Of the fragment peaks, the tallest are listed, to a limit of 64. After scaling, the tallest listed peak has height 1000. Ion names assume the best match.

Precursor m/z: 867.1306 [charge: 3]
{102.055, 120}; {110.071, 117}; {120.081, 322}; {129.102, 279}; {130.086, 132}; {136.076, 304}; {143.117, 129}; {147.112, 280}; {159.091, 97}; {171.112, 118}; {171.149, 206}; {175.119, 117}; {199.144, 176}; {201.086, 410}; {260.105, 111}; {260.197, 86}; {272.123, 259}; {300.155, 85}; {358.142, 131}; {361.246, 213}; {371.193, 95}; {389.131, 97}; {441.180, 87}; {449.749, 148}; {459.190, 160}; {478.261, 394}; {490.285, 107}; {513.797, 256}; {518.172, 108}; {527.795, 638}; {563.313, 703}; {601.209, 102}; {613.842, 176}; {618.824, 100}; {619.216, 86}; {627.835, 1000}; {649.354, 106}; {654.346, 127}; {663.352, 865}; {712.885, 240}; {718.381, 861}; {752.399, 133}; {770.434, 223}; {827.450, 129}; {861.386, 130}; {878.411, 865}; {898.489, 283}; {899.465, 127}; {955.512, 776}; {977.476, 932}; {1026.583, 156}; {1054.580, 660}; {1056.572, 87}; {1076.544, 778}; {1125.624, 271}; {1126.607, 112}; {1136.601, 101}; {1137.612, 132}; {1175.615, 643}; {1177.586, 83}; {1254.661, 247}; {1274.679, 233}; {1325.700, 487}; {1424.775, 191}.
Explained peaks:
* 102.055 = Imm-E
* 129.102 = y1-H2O
* 130.086 = y1-NH3
* 143.117 = int. GL-CO
* 147.112 = y1
* 171.112 = int. GL
* 171.149 = int. VV-CO
* 199.144 = int. VV
* 201.086 = int. AE
* 260.105 = int. VC(cam)
* 260.197 = y2
* 272.123 = int. AEA
* 300.155 = int. VAE
* 358.142 = int. PME
* 361.246 = y3
* 371.193 = int. VAEA
* 389.131 = int. C(cam)PM
* 449.749 = b9++
* 459.190 = int. PMET
* 478.261 = b10++
* 490.285 = y4
* 518.172 = int. C(cam)PME
* 527.795 = b11++
* 563.313 = b12++
* 618.824 = b13-H2O++
* 627.835 = b13++
* 654.346 = b14-H2O++
* 663.352 = b14++
* 712.885 = b15++
* 718.381 = y6
* 770.434 = b7
* 827.450 = b8
* 861.386 = y7-NH3
* 878.411 = y7
* 898.489 = b9
* 955.512 = b10
* 977.476 = y8
* 1026.583 = a11
* 1054.580 = b11
* 1076.544 = y9
* 1125.624 = b12
* 1175.615 = y10
* 1254.661 = b13
* 1274.679 = y11
* 1325.700 = b14
* 1424.775 = b15
Top hit: RGLLC(cam)GLGAGVAEAVVVVC(cam)PMETIK [secure, 99%]
Formula: C112H195N31O33S3
Theoretical neutral mass: 2598.3696 Da
Precursor mass error: +0.2 ppm
Share of listed intensity explained: 86%
Bond coverage: 17 of 24
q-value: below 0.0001
Measured neutral mass: 2598.370 Da
Order taken from the database: R1-L7, P20-M21

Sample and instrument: The sample was sourced from Mus musculus. Proteins were digested with trypsin.